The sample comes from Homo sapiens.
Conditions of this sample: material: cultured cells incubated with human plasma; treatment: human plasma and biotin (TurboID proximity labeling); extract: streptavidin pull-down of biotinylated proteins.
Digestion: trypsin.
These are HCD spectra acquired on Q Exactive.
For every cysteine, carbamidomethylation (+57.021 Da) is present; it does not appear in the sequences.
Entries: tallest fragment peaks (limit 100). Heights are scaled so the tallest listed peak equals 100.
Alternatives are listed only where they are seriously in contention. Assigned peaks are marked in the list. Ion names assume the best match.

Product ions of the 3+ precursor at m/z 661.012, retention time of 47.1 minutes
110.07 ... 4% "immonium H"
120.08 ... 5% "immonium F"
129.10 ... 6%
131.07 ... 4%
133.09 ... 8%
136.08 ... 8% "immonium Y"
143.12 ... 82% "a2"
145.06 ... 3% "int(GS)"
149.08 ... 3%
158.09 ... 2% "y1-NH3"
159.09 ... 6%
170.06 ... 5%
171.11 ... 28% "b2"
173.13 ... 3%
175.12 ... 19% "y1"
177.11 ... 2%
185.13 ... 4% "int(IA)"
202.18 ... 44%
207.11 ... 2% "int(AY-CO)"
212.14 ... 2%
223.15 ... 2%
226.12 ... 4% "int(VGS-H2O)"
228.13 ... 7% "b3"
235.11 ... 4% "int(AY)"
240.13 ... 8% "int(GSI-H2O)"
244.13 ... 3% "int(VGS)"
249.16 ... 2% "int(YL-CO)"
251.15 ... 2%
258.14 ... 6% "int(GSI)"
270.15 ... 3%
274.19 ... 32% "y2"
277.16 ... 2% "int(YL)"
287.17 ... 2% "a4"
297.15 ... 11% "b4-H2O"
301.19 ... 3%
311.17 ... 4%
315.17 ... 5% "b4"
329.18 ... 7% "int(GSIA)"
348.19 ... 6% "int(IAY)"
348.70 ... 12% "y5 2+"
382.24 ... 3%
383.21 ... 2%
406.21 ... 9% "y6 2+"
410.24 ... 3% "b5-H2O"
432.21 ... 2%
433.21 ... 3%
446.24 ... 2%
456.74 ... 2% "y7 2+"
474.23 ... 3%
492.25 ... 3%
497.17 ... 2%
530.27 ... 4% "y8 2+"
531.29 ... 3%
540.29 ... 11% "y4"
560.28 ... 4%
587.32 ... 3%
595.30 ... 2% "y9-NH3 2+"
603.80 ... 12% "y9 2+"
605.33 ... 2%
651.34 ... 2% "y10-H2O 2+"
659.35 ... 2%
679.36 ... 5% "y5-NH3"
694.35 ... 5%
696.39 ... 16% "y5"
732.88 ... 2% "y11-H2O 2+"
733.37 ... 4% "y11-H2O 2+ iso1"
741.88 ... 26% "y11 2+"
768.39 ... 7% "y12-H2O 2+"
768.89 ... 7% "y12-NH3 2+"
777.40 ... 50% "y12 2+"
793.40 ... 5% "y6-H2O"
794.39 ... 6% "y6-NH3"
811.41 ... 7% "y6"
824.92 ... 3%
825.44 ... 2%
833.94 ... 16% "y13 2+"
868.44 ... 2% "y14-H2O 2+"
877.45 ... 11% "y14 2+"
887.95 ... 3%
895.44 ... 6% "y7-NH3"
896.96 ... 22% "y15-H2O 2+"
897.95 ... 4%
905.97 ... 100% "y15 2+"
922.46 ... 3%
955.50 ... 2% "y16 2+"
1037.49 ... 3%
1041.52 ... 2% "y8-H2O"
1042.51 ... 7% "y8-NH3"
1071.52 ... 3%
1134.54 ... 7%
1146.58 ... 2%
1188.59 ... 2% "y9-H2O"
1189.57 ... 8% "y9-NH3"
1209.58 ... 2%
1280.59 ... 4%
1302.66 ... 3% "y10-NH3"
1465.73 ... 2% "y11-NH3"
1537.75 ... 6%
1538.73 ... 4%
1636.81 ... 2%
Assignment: AVGSIAYLFFTN(deam)RHEVR [very strong, 99%]
Modifications: deamidation on N12
Formula: C91H137N25O25
Calculated monoisotopic mass: 1980.0217 Da
Explained intensity: 78%
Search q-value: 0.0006
Source protein: Low-density lipoprotein receptor (LDLR, P01130)
Organism: Homo sapiens
Measured neutral mass: 1980.014 Da
Order not fixed by the main ion series: Y7-L8, H14-E15